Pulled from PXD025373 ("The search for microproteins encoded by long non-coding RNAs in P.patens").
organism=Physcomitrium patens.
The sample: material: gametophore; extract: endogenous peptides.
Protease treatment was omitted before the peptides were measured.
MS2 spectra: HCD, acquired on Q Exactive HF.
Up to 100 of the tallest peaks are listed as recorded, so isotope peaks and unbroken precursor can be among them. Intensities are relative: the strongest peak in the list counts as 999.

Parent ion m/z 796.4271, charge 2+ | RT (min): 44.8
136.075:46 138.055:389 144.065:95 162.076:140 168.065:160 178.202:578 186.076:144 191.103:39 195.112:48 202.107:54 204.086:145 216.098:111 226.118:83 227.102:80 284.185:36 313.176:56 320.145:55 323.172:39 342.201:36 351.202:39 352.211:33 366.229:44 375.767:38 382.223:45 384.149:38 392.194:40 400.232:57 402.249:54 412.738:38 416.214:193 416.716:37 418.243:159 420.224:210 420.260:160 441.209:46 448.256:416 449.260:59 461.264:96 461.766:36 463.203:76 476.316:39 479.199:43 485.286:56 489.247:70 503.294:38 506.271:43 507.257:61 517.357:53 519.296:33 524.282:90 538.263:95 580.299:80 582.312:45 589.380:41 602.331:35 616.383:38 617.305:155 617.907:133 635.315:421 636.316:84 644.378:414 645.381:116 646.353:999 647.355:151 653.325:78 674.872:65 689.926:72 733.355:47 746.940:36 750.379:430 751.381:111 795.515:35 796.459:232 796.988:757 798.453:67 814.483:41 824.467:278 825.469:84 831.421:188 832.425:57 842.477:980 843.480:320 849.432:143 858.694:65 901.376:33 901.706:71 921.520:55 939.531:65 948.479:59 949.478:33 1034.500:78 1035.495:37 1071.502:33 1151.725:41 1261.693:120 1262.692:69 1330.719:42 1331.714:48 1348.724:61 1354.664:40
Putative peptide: PPPGVPVPTPPPQSQP (prob. 99%)
Modified residues: none
Formula: C74H114N18O21
Calculated mass: 1590.8406 Da
Error: -0.6 ppm
Explained intensity: 42%
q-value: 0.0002
Taxon: Physcomitrium patens
Neutral mass: 1590.840 Da
Order not shown by the fragments: P3-V5, P6-V7, P8-T9, P11-Q13, Q15-P16
Ions assigned:
- 653.325: y6
- 750.379: y7
- 948.479: y9
- 195.112: b2
- 448.256: b5
- 644.378: b7
- 842.477: b9
- 939.531: b10
- 1261.693: b13
- 1348.724: b14
- 226.118: y2-H2O
- 227.102: y2-NH3
- 441.209: y4-H2O
- 538.263: y5-H2O
- 635.315: y6-H2O
- 733.355: y7-NH3
- 824.467: b9-H2O
- 921.520: b10-H2O
- 1330.719: b14-H2O
- 420.260: a5
- 616.383: a7
- 814.483: a9
- 323.172: internal PPQ
- 351.202: internal PPGV
- 420.224: internal PPPQ
- 507.257: internal PPPQS
- 449.260: b5 isotope
- 636.316: y6-H2O isotope
- 645.381: b7 isotope
- 751.381: y7 isotope
- 825.469: b9-H2O isotope
- 843.480: b9 isotope
- 949.478: y9 isotope
- 1262.692: b13 isotope
- 1331.714: b14-H2O isotope